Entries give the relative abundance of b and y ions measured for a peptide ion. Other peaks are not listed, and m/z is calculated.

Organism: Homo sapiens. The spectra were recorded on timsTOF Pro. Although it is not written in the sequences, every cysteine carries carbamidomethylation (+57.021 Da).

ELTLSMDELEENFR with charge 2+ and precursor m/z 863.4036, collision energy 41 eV
436.230 100 [y3]
694.315 70 [y5]
344.182 54 [b3]
1051.469 48 [y8]
1382.626 8 [y11]

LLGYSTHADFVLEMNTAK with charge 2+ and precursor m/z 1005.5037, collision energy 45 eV
534.292 100 [b5]
772.399 86 [b7]
433.241 82 [y4]
564.281 80 [y5]
1204.600 58 [b11]
693.324 51 [y6]
1317.684 44 [b12]

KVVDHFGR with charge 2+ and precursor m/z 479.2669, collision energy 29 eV
829.432 100 [y7]
516.268 71 [y4]
783.415 66 [b7]
730.363 61 [y6]
631.295 60 [y5]
379.209 24 [y3]

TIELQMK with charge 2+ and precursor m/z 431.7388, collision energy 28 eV
648.339 100 [y5]
406.212 84 [y3]
519.296 83 [y4]
457.266 71 [b4]
278.153 68 [y2]
761.423 42 [y6]
344.182 19 [b3]

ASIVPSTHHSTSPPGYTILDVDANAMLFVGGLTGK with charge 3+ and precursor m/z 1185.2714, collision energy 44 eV
917.460 100 [b18^2]
1031.516 77 [b20^2]
810.394 72 [b16^2]
1138.563 71 [b22^2]
532.309 68 [y6]
1081.050 68 [b21^2]
974.002 67 [b19^2]
1332.142 65 [b26^2]
778.446 60 [y8]
1511.753 60 [b29^2]
1592.293 58 [y31^2]
631.377 52 [y7]
1393.714 50 [y14]
1205.591 46 [b12]
371.229 41 [b4]
891.530 39 [y9]
656.361 31 [b7]
1302.644 8 [b13]